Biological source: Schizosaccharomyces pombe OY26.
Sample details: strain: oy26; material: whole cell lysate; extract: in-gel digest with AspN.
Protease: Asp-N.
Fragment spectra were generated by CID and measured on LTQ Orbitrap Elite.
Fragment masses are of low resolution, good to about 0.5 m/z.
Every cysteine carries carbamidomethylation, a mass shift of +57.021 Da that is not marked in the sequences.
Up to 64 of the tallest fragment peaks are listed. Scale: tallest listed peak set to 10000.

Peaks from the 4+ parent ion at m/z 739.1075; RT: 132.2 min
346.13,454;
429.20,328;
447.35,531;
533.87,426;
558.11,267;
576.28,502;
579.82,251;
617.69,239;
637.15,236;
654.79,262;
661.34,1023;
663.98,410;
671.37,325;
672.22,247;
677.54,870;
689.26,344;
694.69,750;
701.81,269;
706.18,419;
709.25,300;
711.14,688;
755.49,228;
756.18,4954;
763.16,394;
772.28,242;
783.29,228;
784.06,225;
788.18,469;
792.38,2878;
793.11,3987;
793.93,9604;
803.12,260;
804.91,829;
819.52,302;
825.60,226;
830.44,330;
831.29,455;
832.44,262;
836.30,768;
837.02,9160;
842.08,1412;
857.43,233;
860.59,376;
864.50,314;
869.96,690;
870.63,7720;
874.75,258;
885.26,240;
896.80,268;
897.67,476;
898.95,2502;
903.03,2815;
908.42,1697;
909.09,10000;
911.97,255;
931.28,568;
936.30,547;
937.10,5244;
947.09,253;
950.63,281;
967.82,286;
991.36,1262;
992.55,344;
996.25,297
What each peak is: 677.54 y5, 792.38 y12++, 842.08 y13++ +V, 991.36 y16++ +GKL, 756.18 y19+++ +ANV, 346.13 b3 +DDD, 447.35 b4 +T, 576.28 b5 +E, 689.26 b6 +I, 661.34 y16+++ or a6
ID: DDDTEIANVGKLVEEMETRMRNFLQ, 99%
PTMs: none; Formula: C123H201N35O45S2; Calculated mass: 2952.3957 Da; Precursor error: +1.7 ppm; Explained intensity: 17%; Bond coverage: 8 of 24; From protein: F-actin-capping protein subunit beta (acp2, Q9HGP5); Residues: 205-229; Organism: Schizosaccharomyces pombe; Order not shown by the fragments: A7-V9, G10-L12, E14-M20, R21-Q25